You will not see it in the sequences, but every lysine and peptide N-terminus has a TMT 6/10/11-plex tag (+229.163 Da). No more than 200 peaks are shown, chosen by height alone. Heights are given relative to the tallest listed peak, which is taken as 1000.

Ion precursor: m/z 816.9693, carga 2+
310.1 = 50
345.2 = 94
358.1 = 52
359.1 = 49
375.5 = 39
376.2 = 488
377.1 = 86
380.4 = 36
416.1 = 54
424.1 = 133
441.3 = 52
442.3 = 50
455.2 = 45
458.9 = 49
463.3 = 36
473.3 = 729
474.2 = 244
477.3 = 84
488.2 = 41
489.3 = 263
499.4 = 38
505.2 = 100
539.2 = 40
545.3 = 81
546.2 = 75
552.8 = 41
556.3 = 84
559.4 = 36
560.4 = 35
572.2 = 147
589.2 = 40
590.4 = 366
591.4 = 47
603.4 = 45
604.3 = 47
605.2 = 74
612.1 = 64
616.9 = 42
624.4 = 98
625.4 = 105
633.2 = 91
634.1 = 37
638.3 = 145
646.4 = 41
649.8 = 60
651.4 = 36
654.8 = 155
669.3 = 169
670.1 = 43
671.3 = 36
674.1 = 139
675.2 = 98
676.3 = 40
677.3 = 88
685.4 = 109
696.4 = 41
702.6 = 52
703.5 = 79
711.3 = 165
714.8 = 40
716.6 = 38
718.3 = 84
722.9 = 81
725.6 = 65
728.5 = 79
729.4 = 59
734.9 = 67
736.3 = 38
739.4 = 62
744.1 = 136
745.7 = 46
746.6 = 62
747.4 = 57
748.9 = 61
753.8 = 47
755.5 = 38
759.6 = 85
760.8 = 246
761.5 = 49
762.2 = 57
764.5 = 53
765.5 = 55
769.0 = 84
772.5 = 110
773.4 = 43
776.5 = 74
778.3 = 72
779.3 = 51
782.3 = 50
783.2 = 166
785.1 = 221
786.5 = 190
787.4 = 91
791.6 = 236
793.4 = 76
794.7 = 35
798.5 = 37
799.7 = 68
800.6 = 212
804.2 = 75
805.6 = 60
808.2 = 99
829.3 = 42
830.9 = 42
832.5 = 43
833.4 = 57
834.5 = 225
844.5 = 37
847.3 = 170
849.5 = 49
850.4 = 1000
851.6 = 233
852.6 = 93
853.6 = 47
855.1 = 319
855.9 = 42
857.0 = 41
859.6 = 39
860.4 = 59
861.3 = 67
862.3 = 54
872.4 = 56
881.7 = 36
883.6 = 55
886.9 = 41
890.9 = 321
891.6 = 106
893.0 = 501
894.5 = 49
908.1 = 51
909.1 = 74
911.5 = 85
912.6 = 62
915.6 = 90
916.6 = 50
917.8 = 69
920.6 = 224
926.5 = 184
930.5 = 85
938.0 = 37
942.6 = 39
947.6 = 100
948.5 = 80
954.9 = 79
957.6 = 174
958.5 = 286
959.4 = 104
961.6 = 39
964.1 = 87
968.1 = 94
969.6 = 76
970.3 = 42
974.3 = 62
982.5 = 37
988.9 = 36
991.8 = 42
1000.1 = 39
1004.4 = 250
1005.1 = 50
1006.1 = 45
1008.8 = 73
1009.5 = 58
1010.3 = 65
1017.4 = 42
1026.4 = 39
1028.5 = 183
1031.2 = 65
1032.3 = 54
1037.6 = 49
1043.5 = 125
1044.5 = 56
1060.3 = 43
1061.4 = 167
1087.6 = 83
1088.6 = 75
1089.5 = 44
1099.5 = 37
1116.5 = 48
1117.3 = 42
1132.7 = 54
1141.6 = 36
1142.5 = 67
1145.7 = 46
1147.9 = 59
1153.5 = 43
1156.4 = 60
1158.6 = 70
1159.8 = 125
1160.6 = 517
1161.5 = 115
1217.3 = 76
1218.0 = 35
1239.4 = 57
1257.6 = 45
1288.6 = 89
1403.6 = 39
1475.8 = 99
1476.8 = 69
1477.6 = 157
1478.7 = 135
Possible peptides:
1) EDMLETLVPK (near certain)
Molecular formula: C67[13C]8H127N13[15N]2O22S
Calculated mass: 1631.9210 Da
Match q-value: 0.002
Protein match: G-patch domain and KOW motifs-containing protein (GPKOW, Q92917)
Residues: 407-416
Taxon: Homo sapiens
Annotation: y1 376.2, y2 473.3, y3 572.2, y4 685.4, y5 786.5, y6 915.6, y7 1028.5, y8 1159.8, b2 474.2, b3 605.2, b4 718.3, b5 847.3, b7 1061.4, b8 1160.6, y8-H2O 1141.6, b6-H2O 930.5, b7-H2O 1043.5, precursor-H2O^2 808.2, y1 isotope 377.1, y5 isotope 787.4, y6 isotope 916.6, b7-H2O isotope 1044.5, b8 isotope 1161.5

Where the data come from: The sample was taken from Homo sapiens. Conditions of this sample: strain: HEK293T; material: cells; extract: streptavidin pull-down of biotinylated proteins; mixed conditions: BioID2 alone, BioID2-polyGP, -polyGA, -polyPA, -polyGR, -polyPR, pools. Digest: trypsin. Spectra were recorded on Orbitrap Fusion Lumos using CID fragmentation. Fragment tolerance: 0.5 m/z.